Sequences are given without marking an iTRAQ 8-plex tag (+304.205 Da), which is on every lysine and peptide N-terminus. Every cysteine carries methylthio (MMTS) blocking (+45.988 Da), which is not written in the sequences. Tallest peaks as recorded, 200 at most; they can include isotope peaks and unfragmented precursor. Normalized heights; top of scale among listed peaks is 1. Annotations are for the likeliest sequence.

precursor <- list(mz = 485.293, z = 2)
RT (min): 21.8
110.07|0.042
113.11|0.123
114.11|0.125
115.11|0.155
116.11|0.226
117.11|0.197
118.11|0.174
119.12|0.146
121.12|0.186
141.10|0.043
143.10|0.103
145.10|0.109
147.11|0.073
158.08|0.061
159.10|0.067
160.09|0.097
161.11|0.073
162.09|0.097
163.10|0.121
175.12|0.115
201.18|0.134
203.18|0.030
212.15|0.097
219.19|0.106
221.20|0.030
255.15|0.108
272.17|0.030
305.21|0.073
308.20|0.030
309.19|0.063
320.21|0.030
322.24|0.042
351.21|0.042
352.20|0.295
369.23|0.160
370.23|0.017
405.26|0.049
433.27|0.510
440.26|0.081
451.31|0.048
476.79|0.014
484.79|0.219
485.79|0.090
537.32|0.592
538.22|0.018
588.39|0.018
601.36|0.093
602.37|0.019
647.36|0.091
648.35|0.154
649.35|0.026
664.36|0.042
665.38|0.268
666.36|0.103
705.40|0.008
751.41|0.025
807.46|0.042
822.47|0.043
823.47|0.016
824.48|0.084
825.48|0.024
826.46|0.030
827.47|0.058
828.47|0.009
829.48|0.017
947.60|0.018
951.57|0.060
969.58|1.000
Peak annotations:
175.12,y(1)
272.17,y(2)
369.23,y(3)
440.26,y(4)
601.36,b(4)
255.15,y(2)-NH3
351.21,y(3)-H2O
352.20,y(3)-NH3
969.58,parent
305.21,whole tag
113.11,tag reporter
114.11,tag reporter
115.11,tag reporter
116.11,tag reporter
117.11,tag reporter
118.11,tag reporter
119.12,tag reporter
121.12,tag reporter
370.23,y(3) 13C
Proposed peptide: APGAPPR, probability 0.45; PGAAPPR, probability 0.25; PAGAPPR, probability 0.20; AGPAPPR, probability 0.05
Neutral mass: 968.571 Da

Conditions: This sample is of Homo sapiens origin. Sample conditions: strain: Calu-3; material: cells. Digest: trypsin. The mass spectrometer used for acquisition was TripleTOF 5600.